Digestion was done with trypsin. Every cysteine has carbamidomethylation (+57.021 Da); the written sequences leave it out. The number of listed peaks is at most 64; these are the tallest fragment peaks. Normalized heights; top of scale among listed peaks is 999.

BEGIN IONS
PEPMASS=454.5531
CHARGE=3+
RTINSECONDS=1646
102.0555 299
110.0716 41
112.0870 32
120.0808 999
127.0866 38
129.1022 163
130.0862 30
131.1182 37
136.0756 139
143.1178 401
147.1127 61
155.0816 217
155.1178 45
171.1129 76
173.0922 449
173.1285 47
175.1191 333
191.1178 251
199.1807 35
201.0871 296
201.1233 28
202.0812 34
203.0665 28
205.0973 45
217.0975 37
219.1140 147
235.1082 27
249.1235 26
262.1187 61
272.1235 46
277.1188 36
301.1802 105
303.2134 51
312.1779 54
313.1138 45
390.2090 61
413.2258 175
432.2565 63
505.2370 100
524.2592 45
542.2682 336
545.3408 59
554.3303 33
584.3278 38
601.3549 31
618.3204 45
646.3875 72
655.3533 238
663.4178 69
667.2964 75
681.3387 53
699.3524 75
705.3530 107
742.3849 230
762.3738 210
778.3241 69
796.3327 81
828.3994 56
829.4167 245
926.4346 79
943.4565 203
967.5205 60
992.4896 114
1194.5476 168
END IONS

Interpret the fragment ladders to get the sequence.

The 3+ precursor ion, m/z 454.5531, has neutral mass 1360.637 Da.

y ions read from the C-terminal end; the starting point is water plus a proton (19.018):
y1 175.1191: +156.1013 = R
y2 312.1779: +137.0588 = H
y3 413.2258: +101.0479 = T
y4 542.2682: +129.0424 = E
y5 655.3533: +113.0851 = L/I
y6 742.3849: +87.0316 = S
y7 829.4167: +87.0318 = S
y8 943.4565: +114.0398 = N
What is left from the last y ion to MH+: 418.19 = a gap of unknown composition

Start at 1.007 (a proton) and follow the b series from the N-terminus:
b2 201.0871: +200.0798 = a gap consistent with A + E
b3 272.1235: +71.0364 = A

Given the precursor mass, the b ion at 272.1235 and the y ion at 943.4565 break bonds that are 147.07 apart: F

That gives <gap 200.0798>AFNSSLETHR; these steps do not settle the rest. L = Leu or Ile.

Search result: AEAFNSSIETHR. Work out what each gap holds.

AE accounts for the 200.0798 gap (calc. 200.080).
Whole peptide: calculated 1360.637 Da, measured 1360.637.

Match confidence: secure
Interpreted peaks:
F immonium: 120.0808
a2: 173.0922
y4: 542.2682
y1: 175.1191
E immonium: 102.0555
b2: 201.0871
AF-28 internal: 191.1178
y7: 829.4167
y5: 655.3533
y6: 742.3849
y8: 943.4565
y3: 413.2258
AF internal: 219.1140
y8-17: 926.4346
FN internal: 262.1187
y2: 312.1779
SI-28 internal: 173.1285
b3: 272.1235
y4-18: 524.2592
H immonium: 110.0716
NS internal: 202.0812
R-17 immonium: 112.0870
SI internal: 201.1233